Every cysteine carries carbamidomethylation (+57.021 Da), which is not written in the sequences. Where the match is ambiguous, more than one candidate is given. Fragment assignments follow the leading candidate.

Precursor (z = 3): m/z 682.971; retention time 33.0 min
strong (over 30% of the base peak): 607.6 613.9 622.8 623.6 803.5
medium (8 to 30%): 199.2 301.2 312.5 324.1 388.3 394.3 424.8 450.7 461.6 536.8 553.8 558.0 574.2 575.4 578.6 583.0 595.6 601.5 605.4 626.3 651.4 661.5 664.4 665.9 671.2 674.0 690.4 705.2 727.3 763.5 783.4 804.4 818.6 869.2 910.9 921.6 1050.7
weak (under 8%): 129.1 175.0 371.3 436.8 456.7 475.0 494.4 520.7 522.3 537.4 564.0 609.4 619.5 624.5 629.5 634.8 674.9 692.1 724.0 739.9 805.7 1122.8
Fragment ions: 605.4 y5 | 763.5 y7 +GT | 921.6 y9 +TG | 461.6 y9(2+) | 1050.7 y10 +E | 574.2 y11(2+) +P | 622.8 y12(2+) +P | 690.4 b6 | 803.5 b7 +I | 564.0 b10(2+) +PPE | 388.3 y3-NH3 | 613.9 y12-H2O(2+) or b11(2+) | 804.4 b7 isotope
Putative IDs:
1) MGRDDDIPPETGGTAETER (0.99)
Matched intensity: 35%; Bonds covered: 7 of 18; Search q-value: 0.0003; From protein: tRNA (guanine-N(7)-)-methyltransferase (trmB, A0A2N9ANV7); Organism: Methylorubrum extorquens; Precursor neutral mass: 2045.891 Da; Order not fixed by the main ion series: M1-D6, T11-G12, G13-T14, A15-R19

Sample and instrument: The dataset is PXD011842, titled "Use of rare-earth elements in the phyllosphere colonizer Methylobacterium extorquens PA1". Organism(s): Methylorubrum extorquens PA1. The sample: strain: PA1; material: bacterial cells. The protease here was trypsin. Acquisition details: instrument Orbitrap Fusion, fragmentation HCD. Fragment tolerance: 0.5 m/z.